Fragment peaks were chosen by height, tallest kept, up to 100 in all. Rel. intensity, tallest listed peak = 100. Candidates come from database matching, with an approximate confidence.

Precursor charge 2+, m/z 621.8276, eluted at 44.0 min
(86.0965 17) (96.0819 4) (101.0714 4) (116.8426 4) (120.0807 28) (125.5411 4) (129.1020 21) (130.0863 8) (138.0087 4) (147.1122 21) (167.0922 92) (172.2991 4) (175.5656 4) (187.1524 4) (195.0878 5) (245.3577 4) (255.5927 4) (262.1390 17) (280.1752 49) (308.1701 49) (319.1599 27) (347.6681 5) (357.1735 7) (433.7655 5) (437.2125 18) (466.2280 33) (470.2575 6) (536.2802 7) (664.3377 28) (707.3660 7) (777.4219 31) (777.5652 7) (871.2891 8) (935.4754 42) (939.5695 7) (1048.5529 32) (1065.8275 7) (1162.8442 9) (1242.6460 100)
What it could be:
- H[Carbamidomethyl]IEVQIFGDK - fair
- [Carbamidomethyl]-HIEVQIFGDK - speculative
Organism: Paramecium tetraurelia; Observed mass: 1241.641 Da
Ions assigned for the first candidate:
| m/z | ion |
|---|---|
| 147.1122 | y(1) |
| 262.1390 | y(2) |
| 319.1599 | y(3) |
| 466.2280 | y(4) |
| 707.3660 | y(6) |
| 935.4754 | y(8) |
| 1048.5529 | y(9) |
| 308.1701 | b(2) |
| 437.2125 | b(3) |
| 536.2802 | b(4) |
| 664.3377 | b(5) |
| 777.4219 | b(6) |
| 129.1020 | y(1)-H2O |
| 130.0863 | y(1)-NH3 |
| 167.0922 | a(1) |
| 280.1752 | a(2) |
| 1242.6460 | precursor |
| 357.1735 | internal-EVQ |
| 470.2575 | internal-IEVQ |
| 86.0965 | imm. L/I |
| 101.0714 | imm. Q |
| 120.0807 | imm. F |

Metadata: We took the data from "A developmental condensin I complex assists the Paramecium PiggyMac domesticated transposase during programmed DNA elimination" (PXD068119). The sample comes from Paramecium tetraurelia. Enzyme: trypsin. Data acquired on timsTOF Pro 2.